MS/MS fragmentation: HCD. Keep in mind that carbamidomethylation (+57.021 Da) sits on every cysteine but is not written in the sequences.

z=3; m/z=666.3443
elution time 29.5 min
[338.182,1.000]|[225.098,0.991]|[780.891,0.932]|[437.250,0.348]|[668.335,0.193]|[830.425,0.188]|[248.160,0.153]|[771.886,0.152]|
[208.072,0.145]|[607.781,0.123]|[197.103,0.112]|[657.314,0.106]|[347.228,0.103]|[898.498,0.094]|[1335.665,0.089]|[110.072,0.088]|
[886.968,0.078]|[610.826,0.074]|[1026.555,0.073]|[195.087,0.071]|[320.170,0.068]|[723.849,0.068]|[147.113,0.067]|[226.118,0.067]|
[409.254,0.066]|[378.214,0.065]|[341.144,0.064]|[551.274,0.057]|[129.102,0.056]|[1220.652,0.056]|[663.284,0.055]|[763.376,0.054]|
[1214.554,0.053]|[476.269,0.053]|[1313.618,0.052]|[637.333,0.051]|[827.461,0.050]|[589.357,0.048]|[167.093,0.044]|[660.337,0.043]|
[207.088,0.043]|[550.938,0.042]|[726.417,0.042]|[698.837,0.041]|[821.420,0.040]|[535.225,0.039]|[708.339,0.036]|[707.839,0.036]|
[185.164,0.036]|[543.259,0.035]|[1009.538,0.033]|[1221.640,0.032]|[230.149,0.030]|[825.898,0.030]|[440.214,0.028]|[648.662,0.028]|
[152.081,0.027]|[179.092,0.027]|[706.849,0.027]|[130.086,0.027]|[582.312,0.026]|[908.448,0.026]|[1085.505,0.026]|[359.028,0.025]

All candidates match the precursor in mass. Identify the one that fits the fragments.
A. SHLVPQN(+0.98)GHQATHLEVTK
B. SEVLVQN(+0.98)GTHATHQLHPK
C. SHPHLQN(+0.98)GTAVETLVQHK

Choose A, SHLVPQN(+0.98)GHQATHLEVTK. Matching the b and y ions to the spectrum gives 20 for A, 1 for B and 3 for C.

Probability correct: 99%
What each peak is: immonium H at 110.072, y1-H2O at 129.102, y1-NH3 at 130.086, y1 at 147.113, int(GH-CO) at 167.093, int(GH) at 195.087, a2 at 197.103, b2-H2O at 207.088, b2 at 225.098, int(PQ) at 226.118, y2-H2O at 230.149, y2 at 248.160, b3-H2O at 320.170, b3 at 338.182, int(PQN(+0.98)) at 341.144, y3 at 347.228, a4 at 409.254, b4 at 437.250, int(VPQN(+0.98)) at 440.214, y4 at 476.269, int(PQN(+0.98)GH) at 535.225, y10++ at 582.312, y5 at 589.357, y11++ at 610.826, y17+++ at 637.333, parent-H2O+++ at 660.337, int(PQN(+0.98)GHQ) at 663.284, y12++ at 668.335, y13-NH3++ at 723.849, y6 at 726.417, y14-H2O++ at 771.886, y14++ at 780.891, y15-H2O++ at 821.420, b15++ at 825.898, y7 at 827.461, y15++ at 830.425, y16++ at 886.968, y8 at 898.498, y9-NH3 at 1009.538, y9 at 1026.555, y12 at 1335.665